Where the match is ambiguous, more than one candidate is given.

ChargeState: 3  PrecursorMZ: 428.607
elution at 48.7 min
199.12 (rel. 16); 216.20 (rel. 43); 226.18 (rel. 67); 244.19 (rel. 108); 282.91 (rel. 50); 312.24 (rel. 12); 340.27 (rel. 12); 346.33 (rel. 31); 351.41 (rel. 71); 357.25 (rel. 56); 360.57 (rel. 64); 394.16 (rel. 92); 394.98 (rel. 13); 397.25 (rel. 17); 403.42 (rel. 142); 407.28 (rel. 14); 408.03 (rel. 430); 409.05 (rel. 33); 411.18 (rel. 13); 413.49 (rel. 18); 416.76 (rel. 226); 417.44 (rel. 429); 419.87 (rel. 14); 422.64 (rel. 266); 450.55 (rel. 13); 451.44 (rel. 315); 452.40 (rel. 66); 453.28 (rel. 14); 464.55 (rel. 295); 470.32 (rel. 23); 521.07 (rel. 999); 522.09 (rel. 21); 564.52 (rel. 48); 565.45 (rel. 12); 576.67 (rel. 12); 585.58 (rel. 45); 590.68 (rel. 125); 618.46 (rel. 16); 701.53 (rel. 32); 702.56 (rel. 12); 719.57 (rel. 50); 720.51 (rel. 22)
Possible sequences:
1) NELLLHLK(+304.21) (99%)
Mods: a TMTpro tag on K8; Elemental formula: C53[13C]7H103N13[15N]2O15; Calculated monoisotopic mass: 1282.7934 Da; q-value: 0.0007; Protein match: Ras association domain-containing protein 2 (RASSF2, P50749); Protein positions: 21-28; Observed mass: 1282.799 Da
Peak assignments:
* 451.44 = y1
* 564.52 = y2
* 282.91 = y2^2
* 701.53 = y3
* 351.41 = y3^2
* 408.03 = y4^2
* 464.55 = y5^2
* 521.07 = y6^2
* 585.58 = y7^2
* 244.19 = b2
* 357.25 = b3
* 470.32 = b4
* 720.51 = b6
* 417.44 = b7^2
* 216.20 = a2
* 422.64 = prec-H2O^3
* 702.56 = y3 iso1

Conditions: Source species: Homo sapiens. Protease used: trypsin. The method of fragmentation was CID. The fragment scans are low resolution (about ±0.5 m/z).